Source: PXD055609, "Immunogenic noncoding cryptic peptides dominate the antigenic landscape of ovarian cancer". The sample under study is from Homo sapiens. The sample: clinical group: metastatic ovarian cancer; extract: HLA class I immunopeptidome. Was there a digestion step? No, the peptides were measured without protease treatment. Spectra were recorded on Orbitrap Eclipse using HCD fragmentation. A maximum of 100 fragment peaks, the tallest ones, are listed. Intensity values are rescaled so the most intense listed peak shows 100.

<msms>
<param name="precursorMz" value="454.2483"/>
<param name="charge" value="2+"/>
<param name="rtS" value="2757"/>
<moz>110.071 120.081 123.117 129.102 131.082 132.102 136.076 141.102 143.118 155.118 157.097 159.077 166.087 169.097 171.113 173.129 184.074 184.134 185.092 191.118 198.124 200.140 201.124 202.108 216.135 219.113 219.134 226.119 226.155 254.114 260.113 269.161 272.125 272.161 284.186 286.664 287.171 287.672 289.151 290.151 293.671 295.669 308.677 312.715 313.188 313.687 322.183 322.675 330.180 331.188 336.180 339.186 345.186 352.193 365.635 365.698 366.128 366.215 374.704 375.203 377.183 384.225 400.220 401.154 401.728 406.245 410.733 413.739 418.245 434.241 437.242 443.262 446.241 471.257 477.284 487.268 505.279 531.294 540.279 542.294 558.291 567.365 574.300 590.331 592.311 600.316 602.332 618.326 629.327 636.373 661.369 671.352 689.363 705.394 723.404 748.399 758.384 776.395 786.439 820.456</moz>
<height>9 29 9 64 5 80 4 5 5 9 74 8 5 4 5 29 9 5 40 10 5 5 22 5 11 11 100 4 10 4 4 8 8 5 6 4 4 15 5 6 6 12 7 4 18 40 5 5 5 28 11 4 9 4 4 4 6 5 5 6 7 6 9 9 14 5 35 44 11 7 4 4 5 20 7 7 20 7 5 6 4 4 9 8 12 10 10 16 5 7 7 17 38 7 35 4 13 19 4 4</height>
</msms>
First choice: SPSKAFASL [0.99]
Mods: none; Monoisotopic mass: 906.4811 Da; Precursor mass error: +1.1 ppm; Bond coverage: 8 of 8; Species: Homo sapiens; Observed mass: 906.482 Da
Peak assignments:
120.08 → imm(F)
131.08 → int(AS-CO)
132.10 → y1
157.10 → a2
159.08 → int(AS)
185.09 → b2
191.12 → int(AF-CO)
198.12 → int(SK-H2O)
200.14 → int(KA)
201.12 → y2-H2O
216.14 → int(SK)
219.11 → int(AF)
219.13 → y2
254.11 → b3-H2O
269.16 → int(SKA-H2O)
272.13 → b3
272.16 → y3-H2O
287.17 → int(SKA)
290.15 → int(AFA)
313.19 → int(PSK)
336.18 → b7-H2O^2
345.19 → b7^2
377.18 → int(AFAS)
384.23 → int(PSKA)
400.22 → b4
401.73 → y8-H2O^2
410.73 → y8^2
418.25 → int(KAFA)
434.24 → int(SKAF)
437.24 → y4
443.26 → a5
471.26 → b5
531.29 → int(PSKAF)
590.33 → a6
600.32 → b6-H2O
602.33 → int(PSKAFA)
618.33 → b6
636.37 → y6
661.37 → a7
671.35 → b7-H2O
689.36 → b7
705.39 → y7-H2O
723.40 → y7
748.40 → a8
758.38 → b8-H2O
776.40 → b8
820.46 → y8